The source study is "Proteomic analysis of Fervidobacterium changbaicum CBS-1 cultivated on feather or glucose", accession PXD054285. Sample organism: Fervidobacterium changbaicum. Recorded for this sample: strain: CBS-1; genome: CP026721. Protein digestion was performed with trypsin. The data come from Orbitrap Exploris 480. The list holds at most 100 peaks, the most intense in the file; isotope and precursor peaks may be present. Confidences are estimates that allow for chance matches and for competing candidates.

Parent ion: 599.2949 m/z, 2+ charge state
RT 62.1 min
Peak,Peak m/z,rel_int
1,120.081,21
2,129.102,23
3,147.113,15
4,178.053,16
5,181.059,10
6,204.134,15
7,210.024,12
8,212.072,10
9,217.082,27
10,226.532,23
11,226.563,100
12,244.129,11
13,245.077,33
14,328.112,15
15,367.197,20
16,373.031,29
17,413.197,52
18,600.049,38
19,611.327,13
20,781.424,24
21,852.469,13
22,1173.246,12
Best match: DETAGIMLYGK
Posterior probability: 99%
Monoisotopic mass: 1196.5747 Da | Precursor error: +0.4 ppm | Explained intensity: 37% | Bond coverage: 7 of 10 | Source protein: Nucleotide-binding protein (CBS1_07560, A0ABX5QSW8) | Location: 58-68 | Precursor neutral mass: 1196.575 Da | Cleavage: one end was not made by the enzyme | Residues whose order the peaks leave open: D1-E2, G5-I6, M7-L8
Assignments: 129.102 is y1-H2O, 147.113 is y1, 204.134 is y2, 217.082 is a2, 245.077 is b2, 328.112 is b3-H2O, 367.197 is y3, 611.327 is y5, 781.424 is y7, 852.469 is y8